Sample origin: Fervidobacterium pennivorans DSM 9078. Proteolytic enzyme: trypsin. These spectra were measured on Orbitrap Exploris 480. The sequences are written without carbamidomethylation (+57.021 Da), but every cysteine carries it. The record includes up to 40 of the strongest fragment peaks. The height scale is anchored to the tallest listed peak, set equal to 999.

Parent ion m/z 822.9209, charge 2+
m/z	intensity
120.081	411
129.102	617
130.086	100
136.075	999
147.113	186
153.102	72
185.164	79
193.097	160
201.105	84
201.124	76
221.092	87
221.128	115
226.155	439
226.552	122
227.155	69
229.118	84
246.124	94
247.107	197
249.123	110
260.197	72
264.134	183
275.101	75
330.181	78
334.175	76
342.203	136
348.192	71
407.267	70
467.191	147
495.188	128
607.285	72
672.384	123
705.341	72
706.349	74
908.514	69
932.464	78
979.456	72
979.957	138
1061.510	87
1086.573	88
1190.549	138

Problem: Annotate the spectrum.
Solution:
147.113 y1
705.341 y6
932.464 y8
1061.510 y9
1190.549 y10
229.118 b2
342.203 b3
129.102 y1-H2O
130.086 y1-NH3
201.124 a2

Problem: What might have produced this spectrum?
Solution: {"LDLLEENLNELDSK": 0.99}

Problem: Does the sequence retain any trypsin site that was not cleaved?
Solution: None present.

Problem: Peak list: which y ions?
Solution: y1, y6, y8, y9 and y10.

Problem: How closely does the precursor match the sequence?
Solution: The calculated m/z equals 822.9200; accordingly, the error equals +1.1 ppm.